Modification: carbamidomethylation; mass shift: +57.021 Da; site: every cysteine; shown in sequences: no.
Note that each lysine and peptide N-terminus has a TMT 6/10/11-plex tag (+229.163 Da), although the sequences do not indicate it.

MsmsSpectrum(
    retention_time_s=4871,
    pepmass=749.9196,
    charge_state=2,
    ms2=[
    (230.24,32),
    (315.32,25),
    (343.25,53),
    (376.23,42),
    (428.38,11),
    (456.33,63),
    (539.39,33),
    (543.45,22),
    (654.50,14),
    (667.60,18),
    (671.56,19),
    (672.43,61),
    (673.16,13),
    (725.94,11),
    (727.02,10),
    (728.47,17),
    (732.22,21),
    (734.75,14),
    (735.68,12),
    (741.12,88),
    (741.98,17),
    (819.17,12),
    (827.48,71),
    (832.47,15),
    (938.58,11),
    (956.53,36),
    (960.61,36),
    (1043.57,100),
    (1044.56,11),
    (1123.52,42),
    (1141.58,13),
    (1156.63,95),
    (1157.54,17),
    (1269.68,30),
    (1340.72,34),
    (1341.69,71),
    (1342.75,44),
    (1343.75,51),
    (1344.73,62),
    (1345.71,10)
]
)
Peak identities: 315.32 = a_1+ | 343.25 = b_1+ | 376.23 = y_1+ | 428.38 = a_2+ | 456.33 = b_2+ | 539.39 = y_2+ | 543.45 = b_3+ | 654.50 = b_4-H2O+ | 667.60 = y_3+ | 672.43 = b_4+ | 741.12 = parent-H2O++ | 827.48 = y_4+ | 832.47 = b_5+ | 938.58 = y_5-H2O+ | 956.53 = y_5+ | 960.61 = b_6+ | 1043.57 = y_6+ | 1044.56 = y_6+ isotope | 1123.52 = b_7+ | 1156.63 = y_7+ | 1157.54 = y_7+ isotope
Call: LLSECQYK
Confidence in the match: 99%
Close rivals: nothing close
Elemental formula: C61[13C]8H113N13[15N]2O19S; Share of listed intensity explained: 64%; Cleavages seen: 7 of 7; Protein match: U3 small nucleolar RNA-associated protein 6 homolog (UTP6, Q9NYH9); Species: Homo sapiens

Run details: The sample was prepared from Homo sapiens. The protease used was trypsin. The spectra come from Orbitrap Fusion Lumos, and fragmentation was by CID. Fragment tolerance: 0.5 m/z.